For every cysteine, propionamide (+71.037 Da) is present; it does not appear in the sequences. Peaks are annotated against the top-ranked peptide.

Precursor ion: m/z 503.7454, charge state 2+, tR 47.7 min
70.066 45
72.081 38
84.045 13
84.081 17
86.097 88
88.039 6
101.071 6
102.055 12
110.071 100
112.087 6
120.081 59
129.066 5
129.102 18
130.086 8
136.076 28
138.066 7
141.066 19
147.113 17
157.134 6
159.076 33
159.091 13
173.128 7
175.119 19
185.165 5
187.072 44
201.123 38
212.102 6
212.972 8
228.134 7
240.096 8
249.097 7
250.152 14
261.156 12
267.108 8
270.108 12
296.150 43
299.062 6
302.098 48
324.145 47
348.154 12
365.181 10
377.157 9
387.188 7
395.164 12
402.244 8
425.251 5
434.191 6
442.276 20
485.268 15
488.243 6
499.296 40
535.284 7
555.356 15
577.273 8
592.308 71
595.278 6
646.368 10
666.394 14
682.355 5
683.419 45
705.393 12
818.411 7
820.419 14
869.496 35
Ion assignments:
147.113 → y1
365.181 → y2
535.284 → y4
592.308 → y5
705.393 → y6
820.419 → y7
187.072 → b2
302.098 → b3
129.102 → y1-H2O
130.086 → y1-NH3
348.154 → y2-NH3
159.076 → a2
228.134 → int. IGG
84.045 → E-H2O immonium
84.081 → K-NH3 immonium
86.097 → L/I immonium
88.039 → D immonium
102.055 → E immonium
159.091 → W immonium
Best match: GEDIGGLW[Dioxidation]K [fairly confident, 90%]
PTMs: dioxidation on W8
Elemental formula: C44H67N11O16
Calculated mass: 1005.4767 Da
Mass error: -0.5 ppm
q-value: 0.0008
Taxon: Bos taurus
Precursor neutral mass: 1005.476 Da

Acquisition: The analysed material came from Bos taurus. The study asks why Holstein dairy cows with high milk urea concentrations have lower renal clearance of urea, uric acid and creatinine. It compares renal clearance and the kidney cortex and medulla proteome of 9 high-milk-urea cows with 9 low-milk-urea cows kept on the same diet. Sample details: strain: German Holstein; material: kidney cortex and medulla; medium: total mixed ration, 15% crude protein. The protease used was trypsin. MS instrument: Q Exactive HF.